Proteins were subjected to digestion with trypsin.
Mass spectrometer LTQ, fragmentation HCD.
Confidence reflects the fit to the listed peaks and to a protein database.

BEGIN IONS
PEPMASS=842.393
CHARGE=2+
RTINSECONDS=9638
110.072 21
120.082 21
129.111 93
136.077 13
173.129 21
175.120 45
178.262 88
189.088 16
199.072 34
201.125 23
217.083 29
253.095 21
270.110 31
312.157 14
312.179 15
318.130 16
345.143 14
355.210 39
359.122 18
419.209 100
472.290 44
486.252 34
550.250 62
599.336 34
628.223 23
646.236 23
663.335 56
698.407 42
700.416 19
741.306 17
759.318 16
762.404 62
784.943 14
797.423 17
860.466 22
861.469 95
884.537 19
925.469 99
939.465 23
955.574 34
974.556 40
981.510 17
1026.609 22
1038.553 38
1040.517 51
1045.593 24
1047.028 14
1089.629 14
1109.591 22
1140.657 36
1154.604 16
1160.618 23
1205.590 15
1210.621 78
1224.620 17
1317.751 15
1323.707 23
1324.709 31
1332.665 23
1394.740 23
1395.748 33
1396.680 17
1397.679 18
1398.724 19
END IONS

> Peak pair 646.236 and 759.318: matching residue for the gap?
Measured gap 113.082 versus residue mass 113.084: a match to leucine or isoleucine (L/I).

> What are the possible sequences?
1) DTAGDDALYVLMPM(ox)R (firm)

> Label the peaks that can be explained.
imm(Y) = 136.077 | y1 = 175.120 | a2 = 189.088 | b2-H2O = 199.072 | b2 = 217.083 | b3-H2O = 270.110 | b4 = 345.143 | y3-CH4SO = 355.210 | int AGDD = 359.122 | y3 = 419.209 | y4-CH4SO = 486.252 | y4 = 550.250 | y5-CH4SO = 599.336 | b7-H2O = 628.223 | b7 = 646.236 | y5 = 663.335 | y6-CH4SO = 698.407 | b8-H2O = 741.306 | b8 = 759.318 | y6 = 762.404 | y7-CH4SO = 861.469 | y7 = 925.469 | y8-CH4SO = 974.556 | y8 = 1038.553 | y9-CH4SO = 1045.593 | y9 = 1109.591 | y10-CH4SO = 1160.618 | y10 = 1224.620 | y12-CH4SO = 1332.665 | y12 = 1396.680 | y12 isotope = 1397.679
Probably mixed in: APFNLNAAAIAAGAAAIR (2+), giving y8 = 700.416 | y10 = 884.537 | y11 = 955.574 | y12 = 1026.609 | y13 = 1140.657 | b15 = 1324.709 | b16 = 1395.748